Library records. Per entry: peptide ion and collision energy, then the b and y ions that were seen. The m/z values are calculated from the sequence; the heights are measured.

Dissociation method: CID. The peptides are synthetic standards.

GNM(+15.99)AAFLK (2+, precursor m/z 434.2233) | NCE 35
147.113 (0.214) = y1
172.072 (0.199) = b2
260.197 (0.311) = y2
275.173 (0.002) = y5^2
319.107 (0.297) = b3
348.691 (0.746) = y6^2
390.144 (0.134) = b4
405.713 (0.199) = y7^2
407.265 (0.738) = y3
461.181 (0.158) = b5
478.302 (0.545) = y4
549.340 (1.000) = y5
608.250 (0.125) = b6
696.375 (0.756) = y6
721.334 (0.222) = b7
810.418 (0.001) = y7

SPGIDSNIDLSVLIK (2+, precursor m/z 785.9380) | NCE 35
242.114 (0.064) = b3
260.197 (0.034) = y2
355.198 (0.104) = b4
373.281 (0.103) = y3
394.250 (0.003) = y7^2
450.792 (0.003) = y8^2
470.225 (0.167) = b5
472.349 (0.068) = y4
551.329 (0.004) = y10^2
557.257 (0.025) = b6
559.381 (0.170) = y5
608.843 (0.018) = y11^2
665.385 (0.010) = y12^2
671.299 (0.048) = b7
672.465 (0.222) = y6
693.896 (0.033) = y13^2
742.422 (0.285) = y14^2
899.411 (0.124) = b9
900.576 (0.245) = y8
1012.495 (0.057) = b10
1014.619 (0.165) = y9
1099.527 (0.037) = b11
1101.651 (0.374) = y10
1198.595 (0.134) = b12
1216.678 (1.000) = y11
1311.679 (0.077) = b13
1329.762 (0.066) = y12
1386.784 (0.139) = y13
1424.763 (0.050) = b14
1483.837 (0.003) = y14

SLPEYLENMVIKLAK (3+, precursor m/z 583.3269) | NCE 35
201.123 (0.040) = b2
230.168 (0.001) = y4^2
298.176 (0.001) = b3
331.234 (0.001) = y3
336.244 (0.001) = y6^2
401.765 (0.001) = y7^2
427.219 (0.001) = b4
458.786 (0.003) = y8^2
523.307 (0.002) = y9^2
572.413 (0.002) = y5
579.849 (0.001) = y10^2
590.282 (0.001) = b5
661.381 (0.009) = y11^2
671.481 (0.001) = y6
703.366 (0.001) = b6
709.373 (0.001) = b12^2
725.902 (0.008) = y12^2
765.915 (0.001) = b13^2
774.429 (1.000) = y13^2
801.434 (0.001) = b14^2
802.522 (0.001) = y7
830.971 (0.001) = y14^2
832.409 (0.001) = b7
916.565 (0.001) = y8
946.452 (0.001) = b8
1077.492 (0.001) = b9
1289.645 (0.001) = b11

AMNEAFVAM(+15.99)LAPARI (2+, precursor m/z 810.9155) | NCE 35
288.203 (0.011) = y2
317.128 (0.002) = b3
359.240 (0.006) = y3
394.228 (0.001) = y7^2
446.170 (0.009) = b4
456.293 (1.000) = y4
479.281 (0.001) = y9^2
517.208 (0.013) = b5
527.330 (0.173) = y5
588.334 (0.005) = y11^2
640.414 (0.036) = y6
664.276 (0.020) = b6
709.877 (0.009) = y13^2
745.368 (0.138) = b14^2
763.344 (0.048) = b7
775.397 (0.007) = y14^2
787.449 (0.048) = y7
834.381 (0.015) = b8
858.487 (0.086) = y8
957.555 (0.043) = y9
981.417 (0.029) = b9
1094.501 (0.121) = b10
1104.623 (0.037) = y10
1165.538 (0.753) = b11
1175.661 (0.011) = y11
1262.591 (0.008) = b12
1304.703 (0.003) = y12
1333.628 (0.014) = b13

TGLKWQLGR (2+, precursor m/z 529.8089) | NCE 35
159.076 (0.008) = b2
175.119 (0.024) = y1
200.631 (0.002) = b4^2
232.140 (0.051) = y2
237.145 (0.002) = y4^2
272.160 (0.042) = b3
345.224 (0.091) = y3
394.232 (0.195) = y6^2
400.255 (0.058) = b4
414.242 (0.002) = b7^2
450.774 (0.120) = y7^2
473.283 (0.239) = y4
479.285 (0.089) = y8^2
586.335 (0.085) = b5
659.362 (1.000) = y5
714.393 (0.027) = b6
787.457 (0.184) = y6
827.477 (0.045) = b7
884.499 (0.026) = b8
900.541 (0.018) = y7
957.563 (0.001) = y8

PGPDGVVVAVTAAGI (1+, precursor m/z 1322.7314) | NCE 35
367.161 (0.008) = b4
424.183 (0.028) = b5
432.245 (0.003) = y5
523.251 (0.224) = b6
531.314 (0.007) = y6
602.351 (0.004) = y7
622.320 (0.352) = b7
701.419 (0.005) = y8
721.388 (0.437) = b8
792.425 (0.455) = b9
800.488 (0.015) = y9
891.493 (0.749) = b10
956.578 (0.050) = y11
992.541 (0.289) = b11
1063.578 (0.392) = b12
1071.604 (0.013) = y12
1134.615 (1.000) = b13
1168.657 (0.039) = y13
1191.637 (0.324) = b14
1225.679 (0.005) = y14

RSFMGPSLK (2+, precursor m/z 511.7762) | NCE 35
147.113 (0.060) = y1
222.644 (0.014) = y4^2
244.140 (0.036) = b2
251.155 (0.022) = y5^2
260.197 (0.138) = y2
290.139 (0.019) = b5^2
347.229 (0.054) = y3
382.181 (0.078) = b7^2
390.210 (0.115) = y7^2
391.209 (0.091) = b3
438.723 (0.066) = b8^2
444.282 (0.147) = y4
501.303 (0.309) = y5
522.249 (0.203) = b4
579.271 (0.364) = b5
632.344 (0.139) = y6
676.324 (0.063) = b6
763.356 (0.580) = b7
779.412 (0.098) = y7
866.444 (0.120) = y8
876.440 (1.000) = b8

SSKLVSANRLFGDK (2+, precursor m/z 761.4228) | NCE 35
262.140 (0.026) = y2
303.166 (0.043) = b3
319.161 (0.129) = y3
337.198 (0.011) = b7^2
394.219 (0.010) = b8^2
416.250 (0.270) = b4
425.233 (0.005) = y7^2
466.230 (0.168) = y4
472.270 (0.014) = b9^2
504.267 (0.024) = y9^2
515.319 (0.330) = b5
528.812 (0.041) = b10^2
579.314 (0.100) = y5
602.346 (0.135) = b11^2
602.351 (0.135) = b6
610.343 (0.144) = y11^2
673.388 (0.117) = b7
674.391 (0.335) = y12^2
688.370 (0.967) = b13^2
735.415 (0.107) = y6
787.431 (0.036) = b8
849.458 (0.155) = y7
920.495 (0.211) = y8
943.532 (0.121) = b9
1007.527 (1.000) = y9
1056.616 (0.273) = b10
1106.595 (0.609) = y10
1203.684 (0.264) = b11
1219.679 (0.242) = y11
1260.706 (0.072) = b12
1347.774 (0.006) = y12
1375.733 (0.203) = b13

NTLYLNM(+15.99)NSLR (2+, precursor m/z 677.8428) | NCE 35
216.098 (0.118) = b2
288.203 (0.045) = y2
329.182 (0.290) = b3
375.235 (0.079) = y3
432.224 (0.020) = y7^2
489.278 (0.158) = y4
492.245 (0.242) = b4
513.755 (0.076) = y8^2
570.298 (0.581) = y9^2
605.329 (0.186) = b5
620.821 (0.077) = y10^2
636.313 (0.156) = y5
719.372 (0.037) = b6
750.356 (0.742) = y6
863.440 (0.780) = y7
866.408 (0.070) = b7
980.451 (0.029) = b8
1026.504 (1.000) = y8
1067.483 (0.031) = b9
1139.588 (0.180) = y9
1180.567 (0.037) = b10

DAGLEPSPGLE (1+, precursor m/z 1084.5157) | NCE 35
318.166 (0.003) = y3
357.177 (0.004) = b4
415.219 (0.415) = y4
486.219 (0.043) = b5
502.251 (0.030) = y5
583.272 (0.017) = b6
599.304 (1.000) = y6
670.304 (0.213) = b7
728.346 (0.114) = y7
767.357 (0.015) = b8
824.378 (0.043) = b9
841.430 (0.024) = y8
898.452 (0.117) = y9
937.463 (0.506) = b10
969.489 (0.117) = y10

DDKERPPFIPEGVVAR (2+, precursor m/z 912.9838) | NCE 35
345.224 (0.006) = y3
359.156 (0.008) = b3
444.293 (0.010) = y4
488.199 (0.033) = b4
493.241 (0.010) = b8^2
494.285 (0.006) = y9^2
501.314 (0.160) = y5
542.811 (0.003) = y10^2
591.338 (0.032) = y11^2
598.309 (0.009) = b10^2
630.357 (0.006) = y6
644.300 (0.126) = b5
662.830 (0.002) = b11^2
669.388 (0.216) = y12^2
691.341 (0.011) = b12^2
727.410 (0.071) = y7
733.909 (0.029) = y13^2
740.875 (0.020) = b13^2
741.353 (0.020) = b6
790.409 (0.028) = b14^2
797.957 (1.000) = y14^2
825.928 (0.024) = b15^2
838.405 (0.007) = b7
840.494 (0.024) = y8
855.470 (0.709) = y15^2
985.474 (0.007) = b8
987.562 (0.021) = y9
1084.615 (0.027) = y10
1098.558 (0.059) = b9
1181.668 (0.567) = y11
1195.611 (0.007) = b10
1324.653 (0.135) = b11
1337.769 (0.005) = y12
1381.675 (0.003) = b12
1466.811 (0.002) = y13
1480.743 (0.002) = b13
1579.812 (0.006) = b14
1650.849 (0.043) = b15